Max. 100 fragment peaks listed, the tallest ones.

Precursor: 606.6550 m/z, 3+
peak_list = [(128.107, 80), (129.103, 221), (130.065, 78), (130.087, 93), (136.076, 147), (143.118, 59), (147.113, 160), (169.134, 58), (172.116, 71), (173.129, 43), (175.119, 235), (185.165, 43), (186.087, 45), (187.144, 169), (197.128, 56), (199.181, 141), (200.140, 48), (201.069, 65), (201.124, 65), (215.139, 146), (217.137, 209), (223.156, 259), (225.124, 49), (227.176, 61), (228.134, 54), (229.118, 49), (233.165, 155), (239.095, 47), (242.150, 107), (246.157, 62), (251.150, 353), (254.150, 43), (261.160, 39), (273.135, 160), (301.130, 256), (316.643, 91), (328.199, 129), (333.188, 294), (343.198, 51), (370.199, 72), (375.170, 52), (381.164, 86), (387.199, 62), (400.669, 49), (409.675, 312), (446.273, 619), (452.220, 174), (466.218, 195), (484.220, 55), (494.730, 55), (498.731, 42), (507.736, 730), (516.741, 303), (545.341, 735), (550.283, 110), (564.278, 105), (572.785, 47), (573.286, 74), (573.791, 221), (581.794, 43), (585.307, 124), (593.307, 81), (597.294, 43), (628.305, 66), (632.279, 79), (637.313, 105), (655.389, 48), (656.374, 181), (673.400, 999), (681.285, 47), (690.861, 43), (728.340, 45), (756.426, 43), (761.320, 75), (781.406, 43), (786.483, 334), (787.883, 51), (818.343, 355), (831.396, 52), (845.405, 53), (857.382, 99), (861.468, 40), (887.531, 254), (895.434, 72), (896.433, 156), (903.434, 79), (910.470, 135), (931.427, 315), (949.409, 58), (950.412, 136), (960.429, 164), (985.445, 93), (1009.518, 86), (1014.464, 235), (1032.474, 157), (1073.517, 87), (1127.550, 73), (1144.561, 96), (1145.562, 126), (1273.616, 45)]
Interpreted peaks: 175.119 = y1; 246.157 = y2; 333.188 = y3; 446.273 = y4; 545.341 = y5; 673.400 = y6; 786.483 = y7; 887.531 = y8; 251.150 = b2; 632.279 = b5; 316.643 = b5++; 761.320 = b6; 381.164 = b6++; 818.343 = b7; 409.675 = b7++; 931.427 = b8; 466.218 = b8++; 1032.474 = b9; 516.741 = b9++; 1145.562 = b10; 573.286 = b10++; 1273.616 = b11; 637.313 = b11++; 655.389 = y6-H2O; 656.374 = y6-NH3; 328.199 = y6-H2O++; 370.199 = b3-H2O; 400.669 = b7-H2O++; 1014.464 = b9-H2O; 507.736 = b9-H2O++; 1127.550 = b10-H2O; 564.278 = b10-H2O++; 628.305 = b11-H2O++; 223.156 = a2; 903.434 = a8; 173.129 = int. LS-CO; 187.144 = int. LT-CO; 197.128 = int. LT-H2O; 200.140 = int. QV-CO; 201.124 = int. LS; 215.139 = int. LT; 228.134 = int. QV; 242.150 = int. LQ; 343.198 = int. TLQ
Peptide call: HLHEDEGLTLQVLSAR
Certainty: almost certain
Mods: none | Monoisotopic mass: 1816.9432 Da | Intensity explained: 64% | Bond coverage: 12 of 15 | Taxon: Drosophila melanogaster | Neutral mass: 1816.943 Da | Residues whose order the peaks leave open: H1-L2, H3-D5

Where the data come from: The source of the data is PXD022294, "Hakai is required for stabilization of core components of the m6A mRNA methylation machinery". Species: Drosophila melanogaster. The proteins had been digested by trypsin. Spectra from Q Exactive Plus, fragmentation method HCD.